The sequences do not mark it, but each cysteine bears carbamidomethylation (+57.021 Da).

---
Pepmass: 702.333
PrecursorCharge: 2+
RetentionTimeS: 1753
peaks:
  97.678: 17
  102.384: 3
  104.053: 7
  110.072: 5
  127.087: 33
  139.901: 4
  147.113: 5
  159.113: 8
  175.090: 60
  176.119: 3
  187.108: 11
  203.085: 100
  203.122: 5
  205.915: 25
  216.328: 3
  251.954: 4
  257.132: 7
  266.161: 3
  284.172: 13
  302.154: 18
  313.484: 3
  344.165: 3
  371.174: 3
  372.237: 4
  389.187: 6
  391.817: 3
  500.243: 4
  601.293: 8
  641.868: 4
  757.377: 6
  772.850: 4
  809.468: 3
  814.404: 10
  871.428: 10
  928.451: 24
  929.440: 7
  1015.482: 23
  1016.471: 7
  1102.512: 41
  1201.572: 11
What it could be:
1. AMVSSGGGGVTSEHK | 0.99
Theoretical neutral mass: 1402.6511 Da
Bonds covered: 11 of 14
Stretches of unproven order: A1-M2, G9-V10, S12-E13
Annotated peaks:
- b2+, 203.085
- a2+, 175.090
- y12+, 1102.512
- y10+, 928.451
- y11+, 1015.482
- b3+, 302.154
- y2+, 284.172
- internal-VS, 187.108
- y13+, 1201.572
- y9+, 871.428
- y8+, 814.404
- y5+, 601.293
- internal-VS-CO, 159.113
- imm(M), 104.053
- b4+, 389.187
- y7+, 757.377
- imm(H), 110.072
- y1+, 147.113
- y4+, 500.243
- y2-H2O+, 266.161
- b4-H2O+, 371.174

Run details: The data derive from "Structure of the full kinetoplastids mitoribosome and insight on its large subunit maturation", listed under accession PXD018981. Organisms in this study: Leishmania tarentolae and Trypanosoma cruzi cruzi. Digestion protease: trypsin. The fragmentation method was HCD, and the measurements were made on Q Exactive.